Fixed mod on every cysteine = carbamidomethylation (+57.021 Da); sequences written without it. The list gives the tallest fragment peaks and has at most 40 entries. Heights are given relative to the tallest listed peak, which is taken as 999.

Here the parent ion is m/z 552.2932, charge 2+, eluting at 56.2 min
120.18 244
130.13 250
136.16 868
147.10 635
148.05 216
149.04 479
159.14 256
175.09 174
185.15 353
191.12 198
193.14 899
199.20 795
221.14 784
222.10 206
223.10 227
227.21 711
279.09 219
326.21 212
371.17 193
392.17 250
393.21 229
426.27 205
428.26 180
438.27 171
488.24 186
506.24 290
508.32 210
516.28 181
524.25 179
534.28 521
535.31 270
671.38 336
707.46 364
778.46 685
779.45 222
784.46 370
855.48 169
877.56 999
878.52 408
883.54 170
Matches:
  GYVIYDFVK (very high, 99%)
Modifications: none
Theoretical neutral mass: 1102.5699 Da
Mass error: +1.8 ppm
Share of listed intensity explained: 33%
Bonds covered: 5 of 8
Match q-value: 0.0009
Precursor neutral mass: 1102.572 Da
Annotation: imm F at 120.18, y1-NH3 at 130.13, imm Y at 136.16, y1 at 147.10, a2 at 193.14, b2 at 221.14, y4 at 508.32, y5 at 671.38, y6 at 784.46, y7 at 883.54

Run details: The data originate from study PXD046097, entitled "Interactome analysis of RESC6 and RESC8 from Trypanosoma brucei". Taxonomy: Trypanosoma brucei. Sample details: strain: procyclic form 29-13; material: mitochondrial extract; extract: streptavidin pulldown of biotinylated proteins; genotype: RESC6-TurboID, RESC14 RNAi. Proteolysis: trypsin. Fragmentation: HCD; instrument: Orbitrap Fusion Lumos. The fragment scans are low resolution (about ±0.5 m/z).